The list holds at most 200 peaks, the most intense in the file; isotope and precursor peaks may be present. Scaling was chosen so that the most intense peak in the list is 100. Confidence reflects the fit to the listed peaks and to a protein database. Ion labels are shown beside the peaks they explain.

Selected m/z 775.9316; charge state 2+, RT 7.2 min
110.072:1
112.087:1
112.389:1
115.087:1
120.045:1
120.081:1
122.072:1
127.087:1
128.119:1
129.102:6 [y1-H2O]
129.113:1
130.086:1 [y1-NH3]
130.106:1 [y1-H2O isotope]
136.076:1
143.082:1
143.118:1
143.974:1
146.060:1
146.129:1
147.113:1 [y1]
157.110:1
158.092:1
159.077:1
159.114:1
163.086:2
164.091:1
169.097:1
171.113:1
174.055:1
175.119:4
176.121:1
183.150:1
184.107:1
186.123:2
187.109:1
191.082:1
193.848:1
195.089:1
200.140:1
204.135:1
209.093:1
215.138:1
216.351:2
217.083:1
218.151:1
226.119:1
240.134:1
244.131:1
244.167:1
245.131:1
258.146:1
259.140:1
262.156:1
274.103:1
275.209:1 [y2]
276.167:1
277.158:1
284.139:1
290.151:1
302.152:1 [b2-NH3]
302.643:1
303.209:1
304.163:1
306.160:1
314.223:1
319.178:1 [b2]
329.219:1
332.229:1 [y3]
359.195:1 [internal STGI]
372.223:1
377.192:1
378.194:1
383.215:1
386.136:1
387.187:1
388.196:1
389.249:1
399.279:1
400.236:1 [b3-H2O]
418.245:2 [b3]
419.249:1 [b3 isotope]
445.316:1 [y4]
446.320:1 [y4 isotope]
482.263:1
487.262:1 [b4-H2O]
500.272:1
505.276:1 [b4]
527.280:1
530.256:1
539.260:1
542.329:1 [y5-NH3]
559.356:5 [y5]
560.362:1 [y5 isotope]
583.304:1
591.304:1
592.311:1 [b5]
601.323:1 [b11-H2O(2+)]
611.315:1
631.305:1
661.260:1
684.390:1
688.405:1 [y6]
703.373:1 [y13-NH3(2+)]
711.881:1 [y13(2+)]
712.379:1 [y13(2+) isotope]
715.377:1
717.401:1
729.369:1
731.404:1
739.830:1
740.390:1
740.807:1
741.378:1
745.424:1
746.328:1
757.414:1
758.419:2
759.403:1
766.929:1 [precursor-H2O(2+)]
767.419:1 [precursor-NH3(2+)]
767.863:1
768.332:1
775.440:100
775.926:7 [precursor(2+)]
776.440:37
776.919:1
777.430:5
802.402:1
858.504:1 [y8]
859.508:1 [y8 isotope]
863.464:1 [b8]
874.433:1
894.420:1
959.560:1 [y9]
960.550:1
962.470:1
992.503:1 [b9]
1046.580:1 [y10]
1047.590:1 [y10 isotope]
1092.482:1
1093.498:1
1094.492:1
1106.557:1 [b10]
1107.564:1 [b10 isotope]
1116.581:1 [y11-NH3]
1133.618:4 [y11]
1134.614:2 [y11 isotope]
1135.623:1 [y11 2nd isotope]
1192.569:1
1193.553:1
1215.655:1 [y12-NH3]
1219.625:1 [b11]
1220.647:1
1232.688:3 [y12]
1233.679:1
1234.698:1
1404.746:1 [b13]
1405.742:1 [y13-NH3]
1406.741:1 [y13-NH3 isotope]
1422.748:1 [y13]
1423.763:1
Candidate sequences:
#1 KW(kyn)VSSTGIENIGKK [probable, 90%]
Mods: oxidation to kynurenine on W2
Elemental formula: C68H115N19O22
Calculated mass: 1549.8464 Da
Backbone bonds with an ion: 12 of 13
From protein: Ribulose bisphosphate carboxylase/oxygenase activase, chloroplastic (LOC100836073, I1IJ15)
Position in protein: 350-363
Measured neutral mass: 1549.849 Da
Residues the ladder does not order: G7-I8

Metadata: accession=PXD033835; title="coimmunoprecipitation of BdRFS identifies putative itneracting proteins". organism=Brachypodium distachyon. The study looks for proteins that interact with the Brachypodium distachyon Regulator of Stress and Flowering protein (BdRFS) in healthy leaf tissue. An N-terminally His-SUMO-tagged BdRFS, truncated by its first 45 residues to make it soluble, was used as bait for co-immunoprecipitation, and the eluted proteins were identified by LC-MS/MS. Sample conditions: material: leaf; health: healthy; extract: co-immunoprecipitation eluate, in-gel trypsin digest. Cleaved with trypsin. The instrument in this experiment was Q Exactive HF; ions were fragmented by HCD.